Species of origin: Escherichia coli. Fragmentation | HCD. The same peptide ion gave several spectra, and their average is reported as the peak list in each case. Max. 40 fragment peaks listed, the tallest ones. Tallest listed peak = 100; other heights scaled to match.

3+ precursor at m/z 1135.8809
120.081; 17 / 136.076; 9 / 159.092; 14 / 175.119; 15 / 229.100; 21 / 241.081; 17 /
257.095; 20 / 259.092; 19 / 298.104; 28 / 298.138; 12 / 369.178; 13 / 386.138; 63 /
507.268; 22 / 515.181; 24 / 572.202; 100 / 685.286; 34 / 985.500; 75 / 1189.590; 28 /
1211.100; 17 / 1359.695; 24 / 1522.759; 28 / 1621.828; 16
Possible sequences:
1. C(+39.99)LEEGIIATPAEADM(+15.99)ALVYGLGFPPFHGGAFR	90%
Mods: cyclised carbamidomethylation on C1 and oxidation on M15
From protein: Fatty acid oxidation complex subunit alpha (fadB, P21177)
Species: Escherichia coli
Fragment assignments:
120.081; 17 [F immonium] / 136.076; 9 [Y immonium] / 159.092; 14 [?] / 175.119; 15 [y1] / 229.100; 21 [a2] / 241.081; 17 [EE-H2O internal] /
257.095; 20 [b2] / 259.092; 19 [EE internal] / 298.104; 28 [?] / 298.138; 12 [PAE internal] / 369.178; 13 [PAEA internal] / 386.138; 63 [b3] /
507.268; 22 [y5] / 515.181; 24 [b4] / 572.202; 100 [b5] / 685.286; 34 [b6] / 985.500; 75 [y9] / 1189.590; 28 [y11] /
1211.100; 17 [?] / 1359.695; 24 [y13] / 1522.759; 28 [y14] / 1621.828; 16 [y15]